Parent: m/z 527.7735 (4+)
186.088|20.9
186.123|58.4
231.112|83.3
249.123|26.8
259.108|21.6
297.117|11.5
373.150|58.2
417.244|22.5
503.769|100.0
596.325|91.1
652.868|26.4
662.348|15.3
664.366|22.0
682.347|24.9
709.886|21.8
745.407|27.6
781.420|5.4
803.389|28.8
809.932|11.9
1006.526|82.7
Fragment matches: 682.35 is y5; 781.42 is y6; 1006.53 is y8; 503.77 is y8^2; 596.33 is y10^2; 652.87 is y11^2; 709.89 is y12^2; 745.41 is y13^2; 809.93 is y14^2; 259.11 is b2-18; 373.15 is b3-18; 249.12 is a2; 186.09 is internal-AN; 186.12 is internal-GK
Possible peptides:
#1 EFNVEANIGKPQVSYREK (90%)
Error: -2.3 ppm
Explained intensity: 76%
Protein match: Elongation factor G 1 (fusA, Q88QN8)
Residues: 485-502
Species: Pseudomonas putida

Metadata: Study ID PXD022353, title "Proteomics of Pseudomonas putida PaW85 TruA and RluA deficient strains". Organism: Pseudomonas putida KT2440. Experimental condition: strain: PaW85 (KT2440 isogenic); material: whole cells; genotype: rluA deletion; medium: M9 glucose + casamino acids; time: mid-log phase. The protease here was trypsin. The measurements were made on LTQ Orbitrap XL.